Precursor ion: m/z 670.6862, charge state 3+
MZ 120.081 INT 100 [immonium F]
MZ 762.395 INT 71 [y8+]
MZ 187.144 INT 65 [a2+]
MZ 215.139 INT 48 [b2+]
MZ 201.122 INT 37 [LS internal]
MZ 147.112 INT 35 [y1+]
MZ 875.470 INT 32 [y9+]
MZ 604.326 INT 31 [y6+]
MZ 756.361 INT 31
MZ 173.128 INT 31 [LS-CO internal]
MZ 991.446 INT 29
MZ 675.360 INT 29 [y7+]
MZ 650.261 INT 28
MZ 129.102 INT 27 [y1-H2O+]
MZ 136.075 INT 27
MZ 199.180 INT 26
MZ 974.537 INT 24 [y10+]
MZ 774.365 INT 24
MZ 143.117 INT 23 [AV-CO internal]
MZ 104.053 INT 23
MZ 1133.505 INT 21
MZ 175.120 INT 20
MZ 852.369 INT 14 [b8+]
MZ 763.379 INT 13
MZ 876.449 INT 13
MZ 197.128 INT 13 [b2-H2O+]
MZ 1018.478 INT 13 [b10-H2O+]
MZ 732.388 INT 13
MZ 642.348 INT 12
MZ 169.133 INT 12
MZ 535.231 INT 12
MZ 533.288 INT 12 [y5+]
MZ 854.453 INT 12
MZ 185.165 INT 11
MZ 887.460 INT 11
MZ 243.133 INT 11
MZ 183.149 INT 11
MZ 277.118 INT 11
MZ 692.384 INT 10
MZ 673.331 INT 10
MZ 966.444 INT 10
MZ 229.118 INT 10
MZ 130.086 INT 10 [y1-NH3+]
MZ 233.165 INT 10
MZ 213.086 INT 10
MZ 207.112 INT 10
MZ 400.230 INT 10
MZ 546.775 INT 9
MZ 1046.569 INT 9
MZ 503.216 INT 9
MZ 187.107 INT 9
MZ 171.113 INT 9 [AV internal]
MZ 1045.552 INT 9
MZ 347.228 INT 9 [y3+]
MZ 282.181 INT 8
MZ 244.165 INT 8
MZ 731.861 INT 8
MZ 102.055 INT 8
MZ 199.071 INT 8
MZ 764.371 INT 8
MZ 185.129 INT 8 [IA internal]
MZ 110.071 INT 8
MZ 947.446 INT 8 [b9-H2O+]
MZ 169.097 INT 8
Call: TLSFSSDNIAVLSAAADSIK (99%)
Modified residues: none
Formula: C87H144N22O32
Mass error: +2.5 ppm
Share of listed intensity explained: 54%
Bond coverage: 10 of 19
Species: Homo sapiens
Residues the ladder does not order: T1-L2, S3-N8, I9-A10, A16-D17, S18-I19

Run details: The sample derives from Homo sapiens. Sample details: material: colorectal tissue, microdissected cells (FFPE); clinical group: adenoma. The protease used was trypsin. Fragmentation type: HCD.